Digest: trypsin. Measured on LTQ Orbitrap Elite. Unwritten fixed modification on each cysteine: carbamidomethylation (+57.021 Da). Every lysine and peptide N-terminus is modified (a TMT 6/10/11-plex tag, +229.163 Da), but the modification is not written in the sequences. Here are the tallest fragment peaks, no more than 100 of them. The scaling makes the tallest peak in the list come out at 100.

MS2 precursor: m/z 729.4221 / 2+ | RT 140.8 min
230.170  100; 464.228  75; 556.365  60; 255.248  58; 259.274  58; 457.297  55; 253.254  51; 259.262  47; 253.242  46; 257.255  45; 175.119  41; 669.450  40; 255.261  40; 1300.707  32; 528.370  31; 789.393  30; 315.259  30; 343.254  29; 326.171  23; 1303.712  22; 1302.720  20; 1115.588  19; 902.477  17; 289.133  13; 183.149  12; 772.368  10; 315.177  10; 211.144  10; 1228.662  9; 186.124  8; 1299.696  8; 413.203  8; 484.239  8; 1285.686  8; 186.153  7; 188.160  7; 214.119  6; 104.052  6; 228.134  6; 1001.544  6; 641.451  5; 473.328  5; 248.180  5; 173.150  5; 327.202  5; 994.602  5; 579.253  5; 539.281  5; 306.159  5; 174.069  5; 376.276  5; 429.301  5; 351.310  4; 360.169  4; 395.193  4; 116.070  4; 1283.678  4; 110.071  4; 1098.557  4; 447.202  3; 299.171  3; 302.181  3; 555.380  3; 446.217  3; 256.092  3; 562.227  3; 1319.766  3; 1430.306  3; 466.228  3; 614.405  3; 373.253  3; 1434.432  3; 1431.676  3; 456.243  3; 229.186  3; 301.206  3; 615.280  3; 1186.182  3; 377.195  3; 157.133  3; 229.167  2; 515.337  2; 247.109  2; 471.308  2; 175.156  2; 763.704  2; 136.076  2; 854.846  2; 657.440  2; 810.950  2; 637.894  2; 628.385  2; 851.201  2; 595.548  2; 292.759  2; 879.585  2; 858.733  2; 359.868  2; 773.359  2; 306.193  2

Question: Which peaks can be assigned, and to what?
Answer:
* 175.12 = y1
* 306.16 = y2
* 377.20 = y3
* 464.23 = y4
* 579.25 = y5
* 789.39 = y7
* 902.48 = y8
* 1001.54 = y9
* 1115.59 = y10
* 343.25 = b1
* 457.30 = b2
* 556.37 = b3
* 669.45 = b4
* 879.59 = b6
* 289.13 = y2-NH3
* 360.17 = y3-NH3
* 446.22 = y4-H2O
* 447.20 = y4-NH3
* 562.23 = y5-NH3
* 772.37 = y7-NH3
* 1098.56 = y10-NH3
* 315.26 = a1
* 429.30 = a2
* 528.37 = a3
* 641.45 = a4
* 326.17 = PLD internal
* 327.20 = NVL internal
* 413.20 = PLDS internal
* 484.24 = PLDSA internal
* 615.28 = PLDSAM internal
* 104.05 = immonium M
* 230.17 = whole tag

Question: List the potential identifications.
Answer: LNVLPLDSAMR
Chance of being right: 0.99

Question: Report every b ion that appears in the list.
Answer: b1, b2, b3, b4 and b6.

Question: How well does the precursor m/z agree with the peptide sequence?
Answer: The error is +1.5 ppm relative to the theoretical m/z of 729.4210.